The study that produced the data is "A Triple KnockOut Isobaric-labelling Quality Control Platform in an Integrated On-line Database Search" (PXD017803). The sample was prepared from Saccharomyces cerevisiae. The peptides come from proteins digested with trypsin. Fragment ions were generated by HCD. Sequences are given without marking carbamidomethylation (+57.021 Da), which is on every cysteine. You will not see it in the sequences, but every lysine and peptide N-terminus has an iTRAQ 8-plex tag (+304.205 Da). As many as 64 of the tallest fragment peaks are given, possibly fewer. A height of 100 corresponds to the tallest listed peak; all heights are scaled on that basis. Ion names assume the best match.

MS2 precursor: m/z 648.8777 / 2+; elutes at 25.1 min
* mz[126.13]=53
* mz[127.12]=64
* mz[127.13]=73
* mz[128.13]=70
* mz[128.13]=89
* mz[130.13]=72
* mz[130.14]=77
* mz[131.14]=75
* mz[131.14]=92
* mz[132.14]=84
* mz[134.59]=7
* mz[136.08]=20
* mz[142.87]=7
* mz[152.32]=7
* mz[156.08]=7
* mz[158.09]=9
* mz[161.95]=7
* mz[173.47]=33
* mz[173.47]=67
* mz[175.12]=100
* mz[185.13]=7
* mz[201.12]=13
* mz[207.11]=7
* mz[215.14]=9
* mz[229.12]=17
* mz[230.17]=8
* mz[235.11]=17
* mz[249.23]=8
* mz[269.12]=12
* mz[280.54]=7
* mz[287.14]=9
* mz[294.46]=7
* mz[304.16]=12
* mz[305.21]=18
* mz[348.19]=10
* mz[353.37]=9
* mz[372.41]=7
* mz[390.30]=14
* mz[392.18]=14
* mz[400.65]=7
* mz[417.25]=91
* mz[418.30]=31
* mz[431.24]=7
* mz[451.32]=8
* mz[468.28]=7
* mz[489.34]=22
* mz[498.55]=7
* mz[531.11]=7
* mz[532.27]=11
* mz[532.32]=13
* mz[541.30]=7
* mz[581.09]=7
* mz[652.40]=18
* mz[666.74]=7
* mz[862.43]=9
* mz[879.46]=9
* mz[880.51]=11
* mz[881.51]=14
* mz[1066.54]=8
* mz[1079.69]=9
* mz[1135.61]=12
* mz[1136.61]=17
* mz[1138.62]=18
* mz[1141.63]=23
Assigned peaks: 175.12 y1 | 304.16 y2 | 417.25 y3 | 532.27 y4 | 879.46 y7 | 418.30 b1 | 489.34 b2 | 652.40 b3 | 880.51 b5 | 158.09 y1-NH3 | 287.14 y2-NH3 | 862.43 y7-NH3 | 390.30 a1 | 348.19 internal AYL | 392.18 internal YLD | 136.08 immonium Y | 305.21 cleaved tag
Peptide call: LAYLDLER, near certain, 99%
PTMs: only the fixed ones; Molecular formula: C52[13C]7H97N14[15N]O17; Calculated monoisotopic mass: 1295.7392 Da; Precursor error: +1.3 ppm; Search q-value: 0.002; Source protein: Phospholipid:diacylglycerol acyltransferase (LRO1, P40345); Position in protein: 288-295; Taxon: Saccharomyces cerevisiae